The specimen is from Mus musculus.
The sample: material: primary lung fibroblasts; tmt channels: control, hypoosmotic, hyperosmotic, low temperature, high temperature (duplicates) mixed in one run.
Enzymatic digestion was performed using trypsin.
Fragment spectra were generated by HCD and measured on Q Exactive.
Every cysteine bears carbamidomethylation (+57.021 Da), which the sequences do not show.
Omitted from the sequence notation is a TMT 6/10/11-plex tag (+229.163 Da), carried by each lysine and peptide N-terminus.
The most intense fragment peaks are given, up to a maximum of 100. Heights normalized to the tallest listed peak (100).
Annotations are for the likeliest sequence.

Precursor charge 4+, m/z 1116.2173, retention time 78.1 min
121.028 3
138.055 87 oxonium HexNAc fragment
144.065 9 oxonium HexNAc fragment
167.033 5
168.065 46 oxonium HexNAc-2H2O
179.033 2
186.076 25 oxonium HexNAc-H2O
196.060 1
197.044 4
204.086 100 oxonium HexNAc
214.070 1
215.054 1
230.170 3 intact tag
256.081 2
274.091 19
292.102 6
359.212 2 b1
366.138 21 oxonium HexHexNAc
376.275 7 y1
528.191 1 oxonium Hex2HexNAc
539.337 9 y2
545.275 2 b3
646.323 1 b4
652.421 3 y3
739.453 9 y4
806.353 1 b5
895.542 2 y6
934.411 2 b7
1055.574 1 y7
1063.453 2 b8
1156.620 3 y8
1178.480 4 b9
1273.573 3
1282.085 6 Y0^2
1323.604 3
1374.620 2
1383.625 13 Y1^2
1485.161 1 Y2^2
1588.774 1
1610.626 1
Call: EGETCGAEDNDTCGVSLYK with an N-glycan of about 1899 Da, composition not settled
Confidence in the match: 90%
Alternatives: -